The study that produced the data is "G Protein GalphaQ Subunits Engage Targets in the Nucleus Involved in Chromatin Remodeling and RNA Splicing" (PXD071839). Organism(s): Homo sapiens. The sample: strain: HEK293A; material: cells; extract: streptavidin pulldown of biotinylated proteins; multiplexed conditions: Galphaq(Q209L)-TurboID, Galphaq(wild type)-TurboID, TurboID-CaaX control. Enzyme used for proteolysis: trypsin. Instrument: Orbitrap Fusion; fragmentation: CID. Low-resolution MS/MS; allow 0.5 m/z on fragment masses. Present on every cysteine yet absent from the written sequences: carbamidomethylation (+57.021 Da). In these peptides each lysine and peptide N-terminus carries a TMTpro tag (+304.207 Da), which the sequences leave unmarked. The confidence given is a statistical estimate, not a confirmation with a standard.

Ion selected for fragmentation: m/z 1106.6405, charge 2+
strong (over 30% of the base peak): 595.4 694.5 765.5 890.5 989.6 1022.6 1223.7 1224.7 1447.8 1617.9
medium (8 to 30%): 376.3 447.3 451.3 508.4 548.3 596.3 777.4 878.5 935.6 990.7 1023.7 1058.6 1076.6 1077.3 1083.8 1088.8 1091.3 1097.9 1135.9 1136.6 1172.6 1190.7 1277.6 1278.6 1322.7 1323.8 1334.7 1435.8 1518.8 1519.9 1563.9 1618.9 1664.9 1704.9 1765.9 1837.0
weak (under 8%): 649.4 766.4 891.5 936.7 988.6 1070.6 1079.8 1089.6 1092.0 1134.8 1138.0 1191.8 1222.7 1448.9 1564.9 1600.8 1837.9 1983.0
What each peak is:
451.3	y1
508.4	y2
595.4	y3
694.5	y4
765.5	y5
878.5	y6
935.6	y7
1022.6	y8
1136.6	y9
1223.7	y10
1322.7	y11
1435.8	y12
1563.9	y13
1664.9	y14
1765.9	y15
1837.0	y16
376.3	b1
447.3	b2
548.3	b3
649.4	b4
777.4	b5
890.5	b6
989.6	b7
1076.6	b8
1190.7	b9
1277.6	b10
1334.7	b11
1447.8	b12
1518.8	b13
1617.9	b14
1704.9	b15
1058.6	b8-H2O
1172.6	b9-H2O
1600.8	b14-NH3
1097.9	precursor-H2O++
596.3	y3 M+1
766.4	y5 M+1
891.5	b6 M+1
936.7	y7 M+1
990.7	b7 M+1
1023.7	y8 M+1
1191.8	b9 M+1
1224.7	y10 M+1
1278.6	b10 M+1
1323.8	y11 M+1
1448.9	b12 M+1
1519.9	b13 M+1
1564.9	y13 M+1
1618.9	b14 M+1
1837.9	y16 M+1
Candidates, best first:
- AATTQLVSNSGLAVSGK (0.99)
Modifications: only the fixed ones | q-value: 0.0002 | Protein: Coiled-coil domain-containing protein 14 (CCDC14, Q49A88) | Protein positions: 805-821 | Taxon: Homo sapiens | Measured neutral mass: 2211.266 Da